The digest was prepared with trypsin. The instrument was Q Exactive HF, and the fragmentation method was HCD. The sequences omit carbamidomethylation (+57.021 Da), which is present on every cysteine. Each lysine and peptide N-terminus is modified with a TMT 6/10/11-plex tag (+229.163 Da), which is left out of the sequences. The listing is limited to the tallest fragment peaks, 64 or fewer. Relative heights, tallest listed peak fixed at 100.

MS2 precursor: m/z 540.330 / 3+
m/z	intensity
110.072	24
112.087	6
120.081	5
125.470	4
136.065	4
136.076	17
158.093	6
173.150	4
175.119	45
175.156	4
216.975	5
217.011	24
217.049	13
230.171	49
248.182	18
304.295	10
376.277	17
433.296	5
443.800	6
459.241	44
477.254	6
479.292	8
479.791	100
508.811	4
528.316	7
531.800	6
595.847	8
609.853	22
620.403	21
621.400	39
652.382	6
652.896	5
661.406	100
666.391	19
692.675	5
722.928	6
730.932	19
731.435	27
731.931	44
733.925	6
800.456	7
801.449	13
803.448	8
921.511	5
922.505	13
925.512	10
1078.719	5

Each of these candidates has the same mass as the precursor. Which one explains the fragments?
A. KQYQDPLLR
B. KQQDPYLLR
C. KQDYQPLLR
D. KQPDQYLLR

Answer: B (KQQDPYLLR).

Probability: 95%
Peak identities: y1+ = 175.12, y5+ = 661.41, b4++ = 479.79, b5++ = 528.32, b6++ = 609.85, b7++ = 666.39, b8++ = 722.93, y1-NH3+ = 158.09, imm. R-NH3 = 112.09, imm. Y = 136.08, cleaved tag = 230.17